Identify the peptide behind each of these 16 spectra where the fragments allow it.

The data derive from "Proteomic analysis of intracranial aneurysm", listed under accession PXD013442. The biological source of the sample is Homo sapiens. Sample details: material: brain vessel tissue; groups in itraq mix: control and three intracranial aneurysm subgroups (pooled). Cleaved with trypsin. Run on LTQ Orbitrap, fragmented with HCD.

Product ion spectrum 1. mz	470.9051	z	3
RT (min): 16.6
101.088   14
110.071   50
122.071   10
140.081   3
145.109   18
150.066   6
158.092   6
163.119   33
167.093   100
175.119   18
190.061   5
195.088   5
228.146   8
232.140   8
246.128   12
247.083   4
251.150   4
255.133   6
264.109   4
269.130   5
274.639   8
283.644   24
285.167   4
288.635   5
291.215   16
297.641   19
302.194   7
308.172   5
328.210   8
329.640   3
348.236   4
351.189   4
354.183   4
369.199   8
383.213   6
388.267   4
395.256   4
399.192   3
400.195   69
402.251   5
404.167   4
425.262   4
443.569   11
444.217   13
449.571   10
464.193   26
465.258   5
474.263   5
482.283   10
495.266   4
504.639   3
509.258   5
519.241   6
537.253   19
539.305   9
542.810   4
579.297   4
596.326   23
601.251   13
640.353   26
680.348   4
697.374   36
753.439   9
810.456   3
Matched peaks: imm. H (110.07) | tag ion (145.11) | y1-17 (158.09) | y1 (175.12) | b2-64 (285.17) | y2-18 (351.19) | y2 (369.20) | b6-18^2+ (399.19) | b3-64 (400.20) | prec-64^3+ (449.57) | b3 (464.19) | y3-17 (465.26) | y7^2+ (474.26) | y3 (482.28) | b4-64 (537.25) | y4-17 (579.30) | y4 (596.33) | b4 (601.25) | y5-17 (680.35) | y5 (697.37) | y6 (810.46)
Possible sequences:
1. [+144.1021]-M[+15.9949]GDHLTNLH[+57.0215]R (0.75)

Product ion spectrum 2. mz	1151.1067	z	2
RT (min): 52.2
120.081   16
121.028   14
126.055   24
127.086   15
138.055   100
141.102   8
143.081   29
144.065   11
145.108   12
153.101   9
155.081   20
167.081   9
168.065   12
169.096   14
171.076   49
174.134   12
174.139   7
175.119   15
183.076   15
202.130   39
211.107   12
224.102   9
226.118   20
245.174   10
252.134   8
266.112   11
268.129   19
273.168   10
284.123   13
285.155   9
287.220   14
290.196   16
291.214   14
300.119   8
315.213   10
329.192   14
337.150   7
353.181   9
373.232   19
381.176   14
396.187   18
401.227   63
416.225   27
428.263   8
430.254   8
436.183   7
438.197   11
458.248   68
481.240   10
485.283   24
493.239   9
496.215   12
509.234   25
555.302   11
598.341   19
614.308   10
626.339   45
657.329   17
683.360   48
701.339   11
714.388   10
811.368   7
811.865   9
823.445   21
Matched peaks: tag ion (145.11) | a1 (174.13) | y1 (175.12) | b1 (202.13) | GPA internal (226.12) | a2 (245.17) | GPP[+15.9949] internal (268.13) | b2 (273.17) | y3 (329.19) | a3 (373.23) | b3 (401.23) | y4 (416.23) | a4 (430.25) | b4 (458.25) | PAGPP[+15.9949]G internal (493.24) | b5 (555.30) | a6 (598.34) | b6 (626.34) | b7 (683.36) | y7 (714.39)
Possible sequences:
1. [+144.1021]-GAQGPAGPAGPP[+15.9949]GLIGEQGISGPR (0.35)

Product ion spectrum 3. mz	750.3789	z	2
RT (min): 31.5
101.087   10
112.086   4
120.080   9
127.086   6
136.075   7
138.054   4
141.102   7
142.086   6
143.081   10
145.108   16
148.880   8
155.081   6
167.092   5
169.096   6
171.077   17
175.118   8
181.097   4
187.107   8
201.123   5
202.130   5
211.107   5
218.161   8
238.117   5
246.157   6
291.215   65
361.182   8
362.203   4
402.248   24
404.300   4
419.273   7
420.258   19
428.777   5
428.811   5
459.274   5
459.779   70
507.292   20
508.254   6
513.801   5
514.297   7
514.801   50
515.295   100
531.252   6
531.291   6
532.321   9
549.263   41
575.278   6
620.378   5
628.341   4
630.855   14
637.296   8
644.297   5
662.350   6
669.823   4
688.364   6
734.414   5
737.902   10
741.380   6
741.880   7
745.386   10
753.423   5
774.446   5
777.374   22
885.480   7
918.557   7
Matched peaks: imm. F (120.08) | tag ion (145.11) | y1 (291.22) | b2 (361.18) | y2-18 (402.25) | y2 (420.26) | y3 (507.29) | b3 (508.25) | y4 (620.38) | b4 (637.30) | y5 (734.41) | prec-17^2+ (741.38) | prec-17^2+ iso1 (741.88)
Possible sequences:
1. [+144.1021]-SEFEQNLSEK[+144.1021] via the M+1 peak (0.45)
2. [+144.1021]-SEFEQ[+0.9840]NLSEK[+144.1021] (0.35)
3. [+144.1021]-SEFEQN[+0.9840]LSEK[+144.1021] (0.10)
The 1 Da shift has two readings: isotope or deamidation.

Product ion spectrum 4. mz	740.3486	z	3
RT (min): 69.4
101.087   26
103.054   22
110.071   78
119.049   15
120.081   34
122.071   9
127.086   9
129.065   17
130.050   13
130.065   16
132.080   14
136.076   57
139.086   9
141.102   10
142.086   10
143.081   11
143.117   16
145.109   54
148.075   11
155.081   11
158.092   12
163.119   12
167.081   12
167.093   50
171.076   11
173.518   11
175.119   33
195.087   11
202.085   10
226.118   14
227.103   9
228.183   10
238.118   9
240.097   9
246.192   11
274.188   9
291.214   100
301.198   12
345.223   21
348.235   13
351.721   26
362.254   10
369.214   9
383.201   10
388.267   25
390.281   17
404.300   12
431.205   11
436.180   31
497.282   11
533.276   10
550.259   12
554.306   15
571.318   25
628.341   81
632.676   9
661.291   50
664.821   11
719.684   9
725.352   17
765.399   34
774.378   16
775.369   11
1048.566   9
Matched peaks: imm. H (110.07) | imm. Y (136.08) | tag ion (145.11) | y1-17 (158.09) | y1 (175.12) | y3 (345.22) | y7^2+ (383.20) | b2 (436.18) | y5 (571.32) | y6 (628.34) | b4 (661.29) | y7 (765.40) | b5 (774.38)
Possible sequences:
1. [+144.1021]-MC[+57.0215]PQLQQYEMHGPEGLR via the M+1 peak (0.98)
PTMs: an iTRAQ 4-plex tag on the N-terminus and carbamidomethylation on C2
Chemical formula: C91[13C]3H148N27[15N]O28S3
Bond coverage: 8 of 16

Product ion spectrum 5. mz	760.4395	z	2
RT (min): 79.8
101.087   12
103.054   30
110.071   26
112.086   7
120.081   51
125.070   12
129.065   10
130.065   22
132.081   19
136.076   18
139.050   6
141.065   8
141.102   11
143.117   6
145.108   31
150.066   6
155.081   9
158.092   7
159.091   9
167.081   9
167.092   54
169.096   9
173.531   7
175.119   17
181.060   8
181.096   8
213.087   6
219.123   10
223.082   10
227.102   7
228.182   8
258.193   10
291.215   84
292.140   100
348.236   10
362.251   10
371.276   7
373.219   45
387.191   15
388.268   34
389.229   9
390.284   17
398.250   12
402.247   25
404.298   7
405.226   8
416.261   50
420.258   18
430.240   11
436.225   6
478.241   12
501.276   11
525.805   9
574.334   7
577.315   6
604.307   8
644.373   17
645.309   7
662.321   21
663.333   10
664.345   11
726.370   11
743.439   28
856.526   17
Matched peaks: imm. H (110.07) | imm. R-17 (112.09) | tag ion (145.11) | y1-17 (158.09) | y1 (175.12) | b1 (258.19) | b2 (373.22) | y3-18 (398.25) | PH[+57.0215]L internal (405.23) | y3 (416.26) | y7-17^2+ (420.26) | y8^2+ (525.81) | y9^2+ (574.33) | y5 (644.37) | b4 (664.35) | y6 (743.44) | y7 (856.53)
Possible sequences:
1. [+144.1021]-LDPH[+57.0215]LVLDQLR (0.90)
PTMs: an iTRAQ 4-plex tag on the N-terminus and carbamidomethylation on H4
Chemical formula: C65[13C]3H114N19[15N]O19
Error: +0.3 ppm
Bond coverage: 8 of 10

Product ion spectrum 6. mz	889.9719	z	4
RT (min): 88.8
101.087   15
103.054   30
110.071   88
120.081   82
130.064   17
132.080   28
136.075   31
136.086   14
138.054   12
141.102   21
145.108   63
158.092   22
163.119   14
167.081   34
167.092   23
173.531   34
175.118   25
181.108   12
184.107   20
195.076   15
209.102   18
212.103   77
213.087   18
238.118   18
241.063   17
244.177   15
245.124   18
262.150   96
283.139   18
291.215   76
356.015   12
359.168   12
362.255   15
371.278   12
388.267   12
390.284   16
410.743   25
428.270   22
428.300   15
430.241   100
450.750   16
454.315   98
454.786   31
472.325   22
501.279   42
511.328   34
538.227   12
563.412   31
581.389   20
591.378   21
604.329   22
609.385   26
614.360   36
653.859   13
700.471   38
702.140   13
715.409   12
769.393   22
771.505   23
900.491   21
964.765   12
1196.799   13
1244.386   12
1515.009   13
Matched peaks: imm. H (110.07) | tag ion (145.11) | y1-17 (158.09) | y1 (175.12) | b1 (244.18) | PNA internal (283.14) | b3 (430.24) | b4 (501.28) | b11^2+ (604.33) | b5 (614.36) | b12^2+ (653.86) | b6 (715.41) | b8 (900.49)
Possible sequences:
1. [+144.1021]-VADALTNAVAHVDDMPNALSALSDLHAHK[+144.1021]LR via the M+3 peak (0.50)
2. [+144.1021]-VADALTNAVAHVDDMPN[+0.9840]ALSALSDLHAHK[+144.1021]LR via the M+2 peak (0.40)
The 1 Da shift has two readings: isotope or deamidation.

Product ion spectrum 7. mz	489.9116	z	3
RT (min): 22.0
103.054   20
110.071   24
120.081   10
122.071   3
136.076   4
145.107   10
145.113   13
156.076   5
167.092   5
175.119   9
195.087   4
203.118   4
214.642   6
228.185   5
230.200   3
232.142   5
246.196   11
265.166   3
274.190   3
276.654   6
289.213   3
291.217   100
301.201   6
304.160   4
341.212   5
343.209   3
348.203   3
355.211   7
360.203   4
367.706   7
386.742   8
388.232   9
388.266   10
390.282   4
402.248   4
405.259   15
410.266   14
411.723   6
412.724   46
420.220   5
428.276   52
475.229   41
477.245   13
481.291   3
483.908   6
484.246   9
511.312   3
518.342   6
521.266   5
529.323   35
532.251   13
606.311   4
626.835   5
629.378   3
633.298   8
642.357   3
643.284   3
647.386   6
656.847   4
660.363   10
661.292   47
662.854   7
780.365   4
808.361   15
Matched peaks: imm. H (110.07) | imm. F (120.08) | y2^2+ (214.64) | b1 (232.14) | y3^2+ (265.17) | y1-17 (274.19) | y1 (291.22) | b2 (360.20) | y2-18 (410.27) | y2 (428.28) | b3 (475.23) | prec-18^3+ (483.91) | prec-18^3+ iso1 (484.25) | y3-18 (511.31) | y3 (529.32) | b4 (532.25) | a5 (633.30) | y4-18 (642.36) | b5-18 (643.28) | y4 (660.36) | b5 (661.29) | a6 (780.37) | b6 (808.36)
Possible sequences:
1. [+144.1021]-SQN[+0.9840]GEFMTHK[+144.1021] (0.99)
PTMs: an iTRAQ 4-plex tag on the N-terminus, deamidation on N3 and an iTRAQ 4-plex tag on K10
Chemical formula: C57[13C]6H98N16[15N]2O20S
Error: +4.2 ppm
Bond coverage: 9 of 9

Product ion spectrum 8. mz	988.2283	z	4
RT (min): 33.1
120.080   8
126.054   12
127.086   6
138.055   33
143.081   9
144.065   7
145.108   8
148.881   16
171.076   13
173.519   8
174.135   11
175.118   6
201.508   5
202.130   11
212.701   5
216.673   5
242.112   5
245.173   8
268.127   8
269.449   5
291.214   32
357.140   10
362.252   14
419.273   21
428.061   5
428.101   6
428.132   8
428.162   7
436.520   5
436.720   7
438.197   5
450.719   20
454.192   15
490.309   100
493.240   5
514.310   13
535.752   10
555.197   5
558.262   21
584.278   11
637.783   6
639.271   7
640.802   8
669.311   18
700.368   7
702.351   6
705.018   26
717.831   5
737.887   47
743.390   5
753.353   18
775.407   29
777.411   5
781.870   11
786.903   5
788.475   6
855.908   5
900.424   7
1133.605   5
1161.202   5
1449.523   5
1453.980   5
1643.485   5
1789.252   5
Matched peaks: imm. F (120.08) | P[+15.9949]G-28 internal (143.08) | tag ion (145.11) | P[+15.9949]G internal (171.08) | a1 (174.14) | b1 (202.13) | QP[+15.9949] internal (242.11) | a2 (245.17) | P[+15.9949]GP internal (268.13) | y1 (291.21) | AP[+15.9949]GD internal (357.14) | y2 (362.25) | y3 (419.27) | P[+15.9949]GPP[+15.9949]G internal (438.20) | b8^2+ (450.72) | PP[+15.9949]GAD internal (454.19) | y4 (490.31) | PP[+15.9949]GPAG internal (493.24) | P[+15.9949]GAK[+144.1021] internal (514.31) | b10^2+ (535.75) | b5 (558.26) | b11^2+ (584.28) | b12^2+ (640.80) | b13^2+ (669.31) | P[+15.9949]GAK[+144.1021]GE internal (700.37) | y20^3+ (705.02) | b14^2+ (717.83) | y13^2+ (737.89) | b15^2+ (753.35) | y7 (775.41) | b16^2+ (781.87) | b8 (900.42)
Possible sequences:
1. [+144.1021]-GAP[+15.9949]GDRGEP[+15.9949]GPP[+15.9949]GPAGFAGPP[+15.9949]GADGQP[+15.9949]GAK[+144.1021]GEP[+15.9949]GDAGAK[+144.1021] (0.35)

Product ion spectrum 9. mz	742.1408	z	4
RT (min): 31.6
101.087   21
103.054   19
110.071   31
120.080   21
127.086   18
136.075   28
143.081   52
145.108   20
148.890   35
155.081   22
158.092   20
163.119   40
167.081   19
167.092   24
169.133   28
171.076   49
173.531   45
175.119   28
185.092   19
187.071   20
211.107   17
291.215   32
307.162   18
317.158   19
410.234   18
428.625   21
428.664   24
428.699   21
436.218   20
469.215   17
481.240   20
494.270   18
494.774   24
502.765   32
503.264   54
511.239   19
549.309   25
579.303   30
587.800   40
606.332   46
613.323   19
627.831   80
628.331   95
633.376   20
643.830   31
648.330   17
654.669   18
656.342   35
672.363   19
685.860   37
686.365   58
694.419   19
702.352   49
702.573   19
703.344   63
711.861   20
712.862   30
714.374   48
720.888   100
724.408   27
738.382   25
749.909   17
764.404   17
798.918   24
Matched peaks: tag ion (145.11) | y1-17 (158.09) | y1 (175.12) | b2 (317.16) | PP[+15.9949]GPA internal (436.22) | y8^2+ (494.27) | b8^2+ (502.77) | y10^2+ (579.30) | b10^2+ (587.80) | y11^2+ (627.83) | y11^2+ iso1 (628.33) | y4 (633.38) | y19^3+ (654.67) | y12^2+ (656.34) | b12^2+ (685.86) | b12^2+ iso1 (686.37) | y13-17^2+ (711.86) | b13^2+ (714.37)
Possible sequences:
1. [+144.1021]-GDTGAK[+144.1021]GEP[+15.9949]GPVGVQGPP[+15.9949]GPAGEEGK[+144.1021]R (0.35)

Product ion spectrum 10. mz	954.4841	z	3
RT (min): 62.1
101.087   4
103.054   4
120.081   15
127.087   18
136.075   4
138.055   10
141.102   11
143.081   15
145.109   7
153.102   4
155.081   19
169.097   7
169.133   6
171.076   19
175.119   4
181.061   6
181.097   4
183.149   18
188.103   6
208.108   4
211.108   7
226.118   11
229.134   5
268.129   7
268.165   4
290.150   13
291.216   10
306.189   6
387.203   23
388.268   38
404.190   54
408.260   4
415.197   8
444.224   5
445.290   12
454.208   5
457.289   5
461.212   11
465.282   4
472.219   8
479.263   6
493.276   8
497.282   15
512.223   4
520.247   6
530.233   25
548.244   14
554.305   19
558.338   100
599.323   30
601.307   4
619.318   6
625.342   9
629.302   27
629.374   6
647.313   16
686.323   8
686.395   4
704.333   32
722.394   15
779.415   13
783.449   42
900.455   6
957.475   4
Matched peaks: imm. F (120.08) | GP-28 internal (127.09) | PA-28 internal (141.10) | P[+15.9949]G-28 internal (143.08) | tag ion (145.11) | GP internal (155.08) | PA internal (169.10) | P[+15.9949]G internal (171.08) | PP[+15.9949] internal (211.11) | GPA internal (226.12) | GPP[+15.9949] internal (268.13) | GPI internal (268.17) | y1 (291.22) | y2 (388.27) | b3 (404.19) | PP[+15.9949]GF internal (415.20) | y3 (445.29) | b4 (461.21) | P[+15.9949]GFPG internal (472.22) | PVGPAG internal (479.26) | PAGPIG internal (493.28) | a5 (520.25) | b5-18 (530.23) | b5 (548.24) | y4 (558.34) | y11^2+ (599.32) | y12-17^2+ (619.32) | b6-18 (629.30) | y5 (629.37) | b6 (647.31) | b7-18 (686.32) | y6 (686.40) | b7 (704.33) | y7 (783.45) | b9 (900.46) | b10 (957.48)
Possible sequences:
1. [+144.1021]-GSDGSVGPVGPAGPIGSAGPP[+15.9949]GFPGAP[+15.9949]GPK[+144.1021] (0.65)

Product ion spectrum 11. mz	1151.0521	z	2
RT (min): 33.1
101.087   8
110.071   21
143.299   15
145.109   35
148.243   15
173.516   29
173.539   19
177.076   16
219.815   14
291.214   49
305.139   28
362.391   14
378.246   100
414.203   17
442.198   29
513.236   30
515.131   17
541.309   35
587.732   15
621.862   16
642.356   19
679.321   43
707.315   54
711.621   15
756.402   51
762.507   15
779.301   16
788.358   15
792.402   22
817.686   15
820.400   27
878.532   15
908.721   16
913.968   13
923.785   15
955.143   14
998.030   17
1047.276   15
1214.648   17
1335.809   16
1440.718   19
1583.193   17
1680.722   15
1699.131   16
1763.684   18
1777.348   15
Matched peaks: imm. H (110.07) | tag ion (145.11) | y1 (291.21) | b1 (305.14) | y2 (378.25) | a2 (414.20) | b2 (442.20) | b3 (513.24) | y3 (541.31) | y4 (642.36) | a5 (679.32) | b5 (707.32) | y6 (756.40) | a6 (792.40) | b6 (820.40)
Possible sequences:
1. [+144.1021]-C[+57.0215]HAGHLN[+0.9840]GVYYQGGTYSK[+144.1021] (0.45)
2. [+144.1021]-C[+57.0215]HAGHLNGVYYQGGTYSK[+144.1021] via the M+1 peak (0.25)
3. [+144.1021]-C[+57.0215]HAGHLNGVYYQ[+0.9840]GGTYSK[+144.1021] (0.20)
The 1 Da shift has two readings: isotope or deamidation.

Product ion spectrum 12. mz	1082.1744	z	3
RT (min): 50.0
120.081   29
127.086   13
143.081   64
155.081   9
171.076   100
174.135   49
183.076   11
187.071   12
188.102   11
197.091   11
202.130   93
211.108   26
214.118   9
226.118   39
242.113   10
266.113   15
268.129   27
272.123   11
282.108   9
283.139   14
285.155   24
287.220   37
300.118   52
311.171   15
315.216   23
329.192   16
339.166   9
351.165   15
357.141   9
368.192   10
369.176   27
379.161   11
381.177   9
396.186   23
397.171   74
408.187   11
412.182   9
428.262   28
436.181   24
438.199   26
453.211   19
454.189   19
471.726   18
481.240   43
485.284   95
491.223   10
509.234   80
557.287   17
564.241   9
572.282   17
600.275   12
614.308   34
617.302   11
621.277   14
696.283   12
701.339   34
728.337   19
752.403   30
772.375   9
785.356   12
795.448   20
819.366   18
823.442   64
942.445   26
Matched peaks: imm. F (120.08) | a1 (174.14) | b1 (202.13) | P[+15.9949]GA internal (242.11) | P[+15.9949]GP internal (268.13) | P[+15.9949]GE-18 internal (282.11) | GPQ internal (283.14) | a2 (287.22) | P[+15.9949]GE internal (300.12) | b2 (315.22) | y3 (329.19) | PP[+15.9949]GA internal (339.17) | GEP[+15.9949]G internal (357.14) | P[+15.9949]GPP[+15.9949] internal (381.18) | P[+15.9949]GPQ internal (396.19) | PP[+15.9949]GE internal (397.17) | P[+15.9949]GAP[+15.9949]G internal (412.18) | b3 (428.26) | P[+15.9949]GPP[+15.9949]G internal (438.20) | P[+15.9949]GPQG internal (453.21) | y10^2+ (471.73) | b4 (485.28) | P[+15.9949]GPP[+15.9949]GA internal (509.23) | y5 (557.29) | P[+15.9949]GPQGF internal (600.28) | y6 (614.31) | y13^2+ (621.28) | y7 (701.34) | b7 (752.40) | y8 (772.38) | a8 (795.45) | y17^2+ (819.37) | b8 (823.44) | y10 (942.45)
Possible sequences:
1. [+144.1021]-GLP[+15.9949]GPP[+15.9949]GAP[+15.9949]GPQGFQGPP[+15.9949]GEP[+15.9949]GEP[+15.9949]GASGPMGPR (0.30)

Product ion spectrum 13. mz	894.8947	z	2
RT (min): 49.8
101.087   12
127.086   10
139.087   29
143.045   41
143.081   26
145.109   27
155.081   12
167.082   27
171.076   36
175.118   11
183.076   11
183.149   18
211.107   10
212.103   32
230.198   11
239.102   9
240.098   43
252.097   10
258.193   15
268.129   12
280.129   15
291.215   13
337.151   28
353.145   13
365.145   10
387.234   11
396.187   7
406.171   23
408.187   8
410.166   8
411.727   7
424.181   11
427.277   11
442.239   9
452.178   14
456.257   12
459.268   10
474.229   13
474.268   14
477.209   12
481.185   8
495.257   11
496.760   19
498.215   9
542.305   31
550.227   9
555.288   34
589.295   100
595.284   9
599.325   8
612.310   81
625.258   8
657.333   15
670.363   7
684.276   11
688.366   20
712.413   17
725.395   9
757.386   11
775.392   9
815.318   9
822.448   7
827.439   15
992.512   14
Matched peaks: tag ion (145.11) | y1 (175.12) | a1 (230.20) | b1 (258.19) | b2 (387.23) | b3-18 (456.26) | b3 (474.27) | y3-17 (481.19) | y3 (498.22) | b4 (589.30) | y4 (684.28) | b5 (688.37) | b6-18 (757.39) | b6 (775.39) | y5 (815.32)
Possible sequences:
1. [+144.1021]-LESDVSAQME[+57.0215]YC[+57.0215]R (0.40)

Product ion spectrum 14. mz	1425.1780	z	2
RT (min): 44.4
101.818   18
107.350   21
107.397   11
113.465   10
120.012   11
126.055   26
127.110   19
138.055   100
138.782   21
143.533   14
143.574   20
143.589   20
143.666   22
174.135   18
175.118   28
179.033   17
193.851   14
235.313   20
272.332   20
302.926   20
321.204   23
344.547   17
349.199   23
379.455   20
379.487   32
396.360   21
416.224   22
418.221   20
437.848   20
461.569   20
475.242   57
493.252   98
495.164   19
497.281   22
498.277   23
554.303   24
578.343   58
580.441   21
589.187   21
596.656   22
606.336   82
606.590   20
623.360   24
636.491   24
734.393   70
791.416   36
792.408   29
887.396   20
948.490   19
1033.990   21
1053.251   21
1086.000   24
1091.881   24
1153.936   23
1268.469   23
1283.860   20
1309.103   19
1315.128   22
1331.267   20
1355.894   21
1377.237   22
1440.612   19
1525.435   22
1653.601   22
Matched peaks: no ion series assigned
Possible sequences: no confident match

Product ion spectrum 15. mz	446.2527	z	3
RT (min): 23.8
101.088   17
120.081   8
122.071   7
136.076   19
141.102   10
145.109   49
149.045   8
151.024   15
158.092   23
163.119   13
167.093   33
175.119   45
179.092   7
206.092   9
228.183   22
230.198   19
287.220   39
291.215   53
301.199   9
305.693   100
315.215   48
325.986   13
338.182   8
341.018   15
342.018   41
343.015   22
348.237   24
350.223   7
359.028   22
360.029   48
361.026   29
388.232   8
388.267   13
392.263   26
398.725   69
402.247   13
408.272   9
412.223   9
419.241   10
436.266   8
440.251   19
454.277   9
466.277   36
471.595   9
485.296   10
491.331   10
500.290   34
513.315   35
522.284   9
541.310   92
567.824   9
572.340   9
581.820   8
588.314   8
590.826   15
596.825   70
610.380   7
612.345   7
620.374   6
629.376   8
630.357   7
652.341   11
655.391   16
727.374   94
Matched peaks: imm. Y (136.08) | tag ion (145.11) | y1-17 (158.09) | y1 (175.12) | b2 (301.20) | y3^2+ (305.69) | y2 (338.18) | y5^2+ (398.73) | prec-18^3+ (440.25) | b7^2+ (500.29) | a4 (513.32) | b4 (541.31) | b8^2+ (581.82) | y3 (610.38) | b5 (612.35) | b6 (727.37)
Possible sequences:
1. [+144.1021]-VGPE[+14.0157]ADK[+144.1021]YR (0.75)

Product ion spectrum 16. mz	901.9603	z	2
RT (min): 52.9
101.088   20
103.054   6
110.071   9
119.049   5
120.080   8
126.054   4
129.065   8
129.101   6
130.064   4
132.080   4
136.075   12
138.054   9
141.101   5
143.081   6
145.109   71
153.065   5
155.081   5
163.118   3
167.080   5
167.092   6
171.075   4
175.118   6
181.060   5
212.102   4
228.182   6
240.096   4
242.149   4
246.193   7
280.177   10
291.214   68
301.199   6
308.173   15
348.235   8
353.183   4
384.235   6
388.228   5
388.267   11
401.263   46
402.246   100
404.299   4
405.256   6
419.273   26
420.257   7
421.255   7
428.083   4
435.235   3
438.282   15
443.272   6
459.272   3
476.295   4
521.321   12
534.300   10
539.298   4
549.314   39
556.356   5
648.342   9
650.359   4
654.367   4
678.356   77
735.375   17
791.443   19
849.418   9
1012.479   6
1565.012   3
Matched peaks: imm. Y (136.08) | tag ion (145.11) | LQ internal (242.15) | a1 (280.18) | y1 (291.21) | b1 (308.17) | y2-18 (401.26) | y2-17 (402.25) | y2 (419.27) | b2 (421.26) | a3 (521.32) | y3 (534.30) | b3 (549.31) | y4 (648.34) | a4 (650.36) | b4 (678.36) | y5 (735.38) | b5 (791.44) | y6 (849.42) | y7 (1012.48)
Possible sequences:
1. [+144.1021]-YLQEIYNSNN[+0.9840]QK[+144.1021] (0.98)
PTMs: an iTRAQ 4-plex tag on the N-terminus, deamidation on N10 and an iTRAQ 4-plex tag on K12
Chemical formula: C74[13C]6H123N19[15N]2O26
Error: -1.6 ppm
Bond coverage: 11 of 11